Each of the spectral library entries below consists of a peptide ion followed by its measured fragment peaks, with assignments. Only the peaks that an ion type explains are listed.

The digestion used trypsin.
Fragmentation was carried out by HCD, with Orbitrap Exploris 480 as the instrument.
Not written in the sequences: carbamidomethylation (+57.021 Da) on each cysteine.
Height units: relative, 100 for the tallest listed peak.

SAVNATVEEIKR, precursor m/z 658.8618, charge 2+
131.081 | 30 = a2
158.092 | 7 = y1-17
159.076 | 51 = b2
171.113 | 3 = int AV
175.119 | 24 = y1
186.087 | 10 = int NA
214.119 | 22 = int VN
240.134 | 5 = b3-18
258.145 | 23 = b3
269.125 | 5 = int NAT-18
285.156 | 10 = int AVN
287.136 | 4 = int NAT
303.214 | 7 = y2
355.161 | 3 = b4-17
372.188 | 9 = b4
386.204 | 3 = int VNAT
416.298 | 10 = y3
426.198 | 6 = b5-17
428.748 | 4 = y7-18(2+)
437.754 | 6 = y7(2+)
443.224 | 11 = b5
473.272 | 7 = y8(2+)
521.290 | 4 = y9-18(2+)
521.784 | 6 = y9-17(2+)
526.261 | 4 = b6-18
530.293 | 18 = y9(2+)
545.340 | 18 = y4
570.822 | 3 = y10-18(2+)
571.315 | 6 = y10-17(2+)
579.827 | 11 = y10(2+)
615.345 | 3 = y11(2+)
650.355 | 5 = precursor-17(2+)
674.382 | 45 = y5
773.451 | 55 = y6
856.491 | 4 = y7-18
857.473 | 4 = y7-17
874.498 | 94 = y7
927.526 | 6 = y8-18
945.535 | 65 = y8
1041.572 | 6 = y9-18
1042.554 | 21 = y9-17
1059.578 | 100 = y9
1141.623 | 6 = y10-17
1158.647 | 14 = y10
Estimated confidence: secure

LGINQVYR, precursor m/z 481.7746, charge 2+
136.076 | 21 = imm Y
143.118 | 20 = a2
158.092 | 3 = y1-17
171.113 | 18 = b2
175.119 | 26 = y1
228.135 | 6 = int IN
243.109 | 10 = int NQ
285.156 | 3 = int GIN
321.156 | 4 = y2-17
338.182 | 19 = y2
342.178 | 5 = int NQV
356.193 | 3 = int INQ
413.213 | 3 = int GINQ
437.250 | 19 = y3
548.278 | 4 = y4-17
565.309 | 29 = y4
662.326 | 14 = y5-17
679.351 | 100 = y5
792.435 | 18 = y6
832.432 | 9 = y7-17
849.456 | 80 = y7
Estimated confidence: secure

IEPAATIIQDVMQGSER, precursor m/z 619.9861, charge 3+
175.119 | 26 = y1
215.139 | 59 = a2
240.135 | 32 = int PAA
243.134 | 36 = b2
341.182 | 27 = int PAAT
357.176 | 14 = int IQD
448.215 | 54 = y4
454.266 | 34 = int PAATI
559.248 | 19 = y5-17
565.300 | 14 = b6-18
567.351 | 21 = int PAATII
576.273 | 53 = y5
583.309 | 17 = b6
678.383 | 25 = b7-18
696.393 | 17 = b7
707.313 | 100 = y6
806.382 | 40 = y7
921.410 | 61 = y8
1032.443 | 14 = y9-17
1049.469 | 44 = y9
1162.550 | 22 = y10
Estimated confidence: secure

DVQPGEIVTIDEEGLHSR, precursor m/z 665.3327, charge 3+
110.071 | 9 = imm H
127.086 | 5 = int PG-28
155.081 | 12 = int PG
175.119 | 7 = y1
187.071 | 15 = int GE
187.108 | 100 = a2
187.144 | 6 = int TI-28
201.123 | 4 = int VT
215.103 | 33 = b2
215.139 | 4 = int TI
243.134 | 4 = int EI
262.152 | 9 = y2
284.124 | 51 = int PGE
300.155 | 8 = int GEI
343.161 | 12 = b3
397.208 | 37 = int PGEI
399.209 | 11 = y3
471.718 | 4 = y8(2+)
496.276 | 13 = int PGEIV
528.259 | 4 = y9(2+)
569.315 | 21 = y5
578.783 | 9 = y10(2+)
597.324 | 5 = int PGEIVT
628.317 | 5 = y11(2+)
698.357 | 13 = y6
826.418 | 14 = y15(2+)
827.402 | 27 = y7
881.440 | 8 = y16-18(2+)
942.426 | 51 = y8
1055.510 | 27 = y9
1138.548 | 4 = y10-18
1139.543 | 4 = y10-18 13C
1156.558 | 73 = y10
1255.626 | 38 = y11
1368.710 | 7 = y12
1554.776 | 4 = y14
Estimated confidence: secure